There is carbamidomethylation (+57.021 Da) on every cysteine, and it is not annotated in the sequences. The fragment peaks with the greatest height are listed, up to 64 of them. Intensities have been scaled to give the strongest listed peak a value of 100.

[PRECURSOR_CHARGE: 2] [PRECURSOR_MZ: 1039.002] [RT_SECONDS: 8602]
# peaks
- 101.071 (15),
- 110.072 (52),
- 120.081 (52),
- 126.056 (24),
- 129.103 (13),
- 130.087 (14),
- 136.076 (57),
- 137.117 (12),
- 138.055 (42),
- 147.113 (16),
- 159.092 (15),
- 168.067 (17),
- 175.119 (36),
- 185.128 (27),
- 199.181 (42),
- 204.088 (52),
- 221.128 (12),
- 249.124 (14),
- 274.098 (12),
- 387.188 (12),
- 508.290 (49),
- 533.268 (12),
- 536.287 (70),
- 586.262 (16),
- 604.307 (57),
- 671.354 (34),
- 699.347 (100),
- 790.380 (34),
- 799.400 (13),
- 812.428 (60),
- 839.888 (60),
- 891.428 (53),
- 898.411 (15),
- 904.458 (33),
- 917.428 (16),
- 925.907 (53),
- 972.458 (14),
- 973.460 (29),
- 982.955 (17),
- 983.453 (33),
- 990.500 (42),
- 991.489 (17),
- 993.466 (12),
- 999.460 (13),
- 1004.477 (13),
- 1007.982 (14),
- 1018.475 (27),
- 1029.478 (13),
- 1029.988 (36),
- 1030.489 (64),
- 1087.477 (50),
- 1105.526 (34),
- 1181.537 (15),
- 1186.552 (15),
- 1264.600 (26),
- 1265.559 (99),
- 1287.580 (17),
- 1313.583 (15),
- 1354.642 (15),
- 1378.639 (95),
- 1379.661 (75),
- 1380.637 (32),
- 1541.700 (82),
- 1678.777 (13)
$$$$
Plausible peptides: {"LIGDHYLCDVTWATQER": "99%"}
Modifications: only the fixed ones; Chemical formula: C91H137N25O29S; Calculated mass: 2075.9735 Da; Backbone bonds with an ion: 12 of 16; Organism: Homo sapiens
Interpreted peaks: 101.07 [imm(Q)] | 110.07 [imm(H)] | 136.08 [imm(Y)] | 159.09 [imm(W)] | 175.12 [y1+] | 199.18 [a2+] | 508.29 [a5+] | 533.27 [y4+] | 536.29 [b5+] | 604.31 [y5+] | 671.35 [a6+] | 699.35 [b6+] | 790.38 [y6+] | 812.43 [b7+] | 839.89 [y13++] | 891.43 [y7+] | 925.91 [y15++] | 972.46 [b8+] | 973.46 [y8-NH3+] | 990.50 [y8+] | 1029.99 [precursor-H2O++] | 1030.49 [precursor-NH3++] | 1087.48 [b9+] | 1105.53 [y9+] | 1186.55 [b10+] | 1265.56 [y10+] | 1378.64 [y11+] | 1541.70 [y12+] | 1678.78 [y13+]

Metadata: The sample was sourced from Homo sapiens. Sample conditions: material: FFPE prostate tissue; extract: whole cell protein extract; method: super-SILAC spike-in, SAX fractionation, Q Exactive. Method used for fragmentation: HCD.